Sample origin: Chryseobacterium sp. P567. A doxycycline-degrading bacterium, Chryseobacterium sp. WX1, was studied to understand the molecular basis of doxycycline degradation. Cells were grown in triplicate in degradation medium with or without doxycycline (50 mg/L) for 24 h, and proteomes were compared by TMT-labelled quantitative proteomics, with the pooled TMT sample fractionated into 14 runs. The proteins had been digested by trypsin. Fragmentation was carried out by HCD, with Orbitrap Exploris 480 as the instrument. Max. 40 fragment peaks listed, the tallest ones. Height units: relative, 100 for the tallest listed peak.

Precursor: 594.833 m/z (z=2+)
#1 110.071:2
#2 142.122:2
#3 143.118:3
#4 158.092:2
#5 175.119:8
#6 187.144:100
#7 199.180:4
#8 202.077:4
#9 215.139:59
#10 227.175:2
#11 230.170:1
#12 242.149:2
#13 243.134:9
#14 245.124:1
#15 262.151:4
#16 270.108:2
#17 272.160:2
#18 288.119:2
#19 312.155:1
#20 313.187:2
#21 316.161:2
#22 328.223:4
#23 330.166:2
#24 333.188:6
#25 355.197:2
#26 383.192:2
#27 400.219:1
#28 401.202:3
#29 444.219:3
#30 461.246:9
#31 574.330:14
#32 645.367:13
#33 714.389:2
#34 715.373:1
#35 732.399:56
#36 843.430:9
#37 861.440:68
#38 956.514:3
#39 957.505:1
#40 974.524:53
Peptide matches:
  TLIESALQASR (99%)
Calculated monoisotopic mass: 1187.6510 Da | Explained intensity: 97% | Bonds covered: 9 of 10 | Residues the ladder does not order: T1-L2
What each peak is: 175.119 [y1], 262.151 [y2], 333.188 [y3], 461.246 [y4], 574.330 [y5], 645.367 [y6], 732.399 [y7], 861.440 [y8], 974.524 [y9], 215.139 [b2], 328.223 [b3], 158.092 [y1-17], 245.124 [y2-17], 316.161 [y3-17], 444.219 [y4-17], 714.389 [y7-18], 715.373 [y7-17], 843.430 [y8-18], 956.514 [y9-18], 957.505 [y9-17], 187.144 [a2], 199.180 [int LI-28], 227.175 [int LI], 242.149 [int LQ], 243.134 [int IE], 270.108 [int ESA-18], 272.160 [int SAL], 288.119 [int ESA], 312.155 [int IES-18], 313.187 [int ALQ], 330.166 [int IES], 400.219 [int SALQ], 401.202 [int IESA]